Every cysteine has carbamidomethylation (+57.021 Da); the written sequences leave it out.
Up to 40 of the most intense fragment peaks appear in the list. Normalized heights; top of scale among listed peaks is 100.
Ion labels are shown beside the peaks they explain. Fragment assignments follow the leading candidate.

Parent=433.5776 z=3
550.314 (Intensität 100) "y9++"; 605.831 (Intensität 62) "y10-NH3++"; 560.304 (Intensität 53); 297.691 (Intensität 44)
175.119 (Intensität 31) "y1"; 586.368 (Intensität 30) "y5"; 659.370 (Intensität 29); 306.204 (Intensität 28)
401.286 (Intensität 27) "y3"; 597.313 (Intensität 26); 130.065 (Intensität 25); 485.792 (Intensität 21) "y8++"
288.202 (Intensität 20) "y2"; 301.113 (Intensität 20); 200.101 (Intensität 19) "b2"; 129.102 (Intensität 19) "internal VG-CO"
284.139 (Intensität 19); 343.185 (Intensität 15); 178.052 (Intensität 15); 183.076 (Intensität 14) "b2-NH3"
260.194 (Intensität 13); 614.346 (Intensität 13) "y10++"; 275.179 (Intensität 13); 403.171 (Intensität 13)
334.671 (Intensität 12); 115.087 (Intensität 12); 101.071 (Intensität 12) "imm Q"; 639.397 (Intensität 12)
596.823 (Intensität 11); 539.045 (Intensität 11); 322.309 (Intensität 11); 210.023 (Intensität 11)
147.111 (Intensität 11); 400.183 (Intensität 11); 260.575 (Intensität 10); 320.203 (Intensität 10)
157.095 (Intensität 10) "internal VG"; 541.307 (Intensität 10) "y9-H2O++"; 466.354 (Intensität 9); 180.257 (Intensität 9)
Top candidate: AQEREVGQLLR [near certain, 99%]
Calculated monoisotopic mass: 1297.7102 Da | Measured neutral mass: 1297.711 Da

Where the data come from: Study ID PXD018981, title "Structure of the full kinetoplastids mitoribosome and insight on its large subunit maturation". Organisms in this study: Leishmania tarentolae and Trypanosoma cruzi cruzi. The proteins were cleaved with trypsin. Data acquired on Q Exactive.